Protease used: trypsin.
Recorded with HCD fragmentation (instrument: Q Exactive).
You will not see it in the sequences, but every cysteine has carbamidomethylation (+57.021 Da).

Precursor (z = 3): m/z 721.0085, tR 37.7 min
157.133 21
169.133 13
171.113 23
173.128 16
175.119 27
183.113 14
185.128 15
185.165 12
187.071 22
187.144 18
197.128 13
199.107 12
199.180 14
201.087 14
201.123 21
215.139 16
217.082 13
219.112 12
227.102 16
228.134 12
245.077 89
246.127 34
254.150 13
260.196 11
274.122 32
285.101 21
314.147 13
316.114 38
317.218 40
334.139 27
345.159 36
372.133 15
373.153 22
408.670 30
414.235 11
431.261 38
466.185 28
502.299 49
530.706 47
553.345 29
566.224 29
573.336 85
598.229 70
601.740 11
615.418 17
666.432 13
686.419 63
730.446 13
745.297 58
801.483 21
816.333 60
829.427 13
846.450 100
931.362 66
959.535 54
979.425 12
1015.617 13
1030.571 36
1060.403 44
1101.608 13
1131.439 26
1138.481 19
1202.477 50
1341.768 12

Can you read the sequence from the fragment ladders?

From precursor m/z 721.0085 and charge 3+, the neutral mass comes to 2160.004 Da.

Start at 19.018 (water plus a proton) and follow the y series from the C-terminus:
y2 260.196: +241.178 = a gap (could be K + L/I, in either order)
y3 317.218: +57.022 = G
y4 431.261: +114.043 = N
y5 502.299: +71.038 = A
y6 573.336: +71.037 = A
y7 686.419: +113.083 = L/I
y8 846.450: +160.031 = C(+57.02)
y9 959.535: +113.085 = L/I
y10 1030.571: +71.036 = A
y11 1101.608: +71.037 = A
From the final y ion to the full peptide (MH+): 1059.40 = a gap (residues unknown)

For the b series, read from the N-terminus and start from a proton (1.007):
b2 285.101: +284.094 = a gap (could be H + M(+15.99), in either order)
b3 372.133: +87.032 = S
b5 598.229: +226.096 = a gap (could be E + P, in either order)
b6 745.297: +147.068 = F
b7 816.333: +71.036 = A
b8 931.362: +115.029 = D
b9 1060.403: +129.041 = E
b10 1131.439: +71.036 = A
b11 1202.477: +71.038 = A

The steps fix {284.094}S{226.096}FADEAALCLAANG{241.178}, where a mass stands for residues that they leave open. Read L as L or I.

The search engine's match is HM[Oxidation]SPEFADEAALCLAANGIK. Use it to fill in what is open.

- HM[Oxidation]: calculated 284.094, observed 284.094
- PE: calculated 226.095, observed 226.096
- IK: calculated 241.179, observed 241.178
Peptide mass: 2159.998 Da (calculated).

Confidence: 99%
Fragment assignments: {"internal AL-CO": 157.133, "internal GI": 171.113, "internal AL": 185.128, "internal AD": 187.071, "internal PE-CO": 199.107, "internal EA": 201.087, "internal DE-CO": 217.082, "internal FA": 219.112, "internal PE": 227.102, "internal DE": 245.077, "internal LC-CO": 246.127, "y2": 260.196, "internal LC": 274.122, "b2": 285.101, "internal AANG": 314.147, "internal ADE": 316.114, "y3": 317.218, "internal FAD": 334.139, "internal ALC": 345.159, "b3": 372.133, "b6++": 373.153, "b7++": 408.670, "y4-NH3": 414.235, "y4": 431.261, "b8++": 466.185, "y5": 502.299, "b9++": 530.706, "b10++": 566.224, "y6": 573.336, "b5": 598.229, "b11++": 601.740, "y7": 686.419, "b6": 745.297, "b7": 816.333, "y8-NH3": 829.427, "y8": 846.450, "b8": 931.362, "y9": 959.535, "y10": 1030.571, "b9": 1060.403, "y11": 1101.608, "b10": 1131.439, "b11-CH4SO": 1138.481, "b11": 1202.477}
Likely also present: SRIPVINAGDGGHQHPTQTLADLLTIR (4+), giving y1 175.119, b5 553.345, y5 615.418, b6 666.432, y6 730.446, y7 801.483, y9 1015.617, y12 1341.768